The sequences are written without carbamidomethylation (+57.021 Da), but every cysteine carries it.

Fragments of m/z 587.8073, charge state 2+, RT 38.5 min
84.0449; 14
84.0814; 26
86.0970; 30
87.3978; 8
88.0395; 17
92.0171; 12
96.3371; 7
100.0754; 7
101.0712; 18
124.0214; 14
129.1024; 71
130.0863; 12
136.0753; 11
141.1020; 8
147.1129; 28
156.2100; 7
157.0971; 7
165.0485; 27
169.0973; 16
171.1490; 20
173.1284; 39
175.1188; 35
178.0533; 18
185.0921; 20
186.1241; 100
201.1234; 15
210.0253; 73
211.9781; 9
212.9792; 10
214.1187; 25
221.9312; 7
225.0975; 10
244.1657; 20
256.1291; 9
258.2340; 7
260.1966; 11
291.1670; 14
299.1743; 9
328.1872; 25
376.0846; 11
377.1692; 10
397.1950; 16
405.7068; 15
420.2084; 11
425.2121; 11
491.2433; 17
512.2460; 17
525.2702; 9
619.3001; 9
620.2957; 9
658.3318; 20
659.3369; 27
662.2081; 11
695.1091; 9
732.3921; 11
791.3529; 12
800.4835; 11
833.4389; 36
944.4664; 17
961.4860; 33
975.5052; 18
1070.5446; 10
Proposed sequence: NVQTLQAEGSK
Est. probability: 0.99
Calculated mass: 1173.5990 Da
Precursor error: +0.9 ppm
Order not fixed by the main ion series: N1-V2, G9-S10
Interpreted peaks: 147.1129 y1, 291.1670 y3, 420.2084 y4, 491.2433 y5, 619.3001 y6, 732.3921 y7, 833.4389 y8, 961.4860 y9, 214.1187 b2, 129.1024 y1-H2O, 130.0863 y1-NH3, 944.4664 y9-NH3, 425.2121 b4-H2O, 186.1241 a2, 84.0449 immonium E-H2O, 84.0814 immonium K-NH3, 86.0970 immonium L/I, 101.0712 immonium Q

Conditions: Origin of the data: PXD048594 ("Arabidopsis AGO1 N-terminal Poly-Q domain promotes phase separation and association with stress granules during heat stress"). The sample was prepared from Arabidopsis thaliana. Proteins were proteolysed with trypsin. Spectra were acquired on Q Exactive Plus.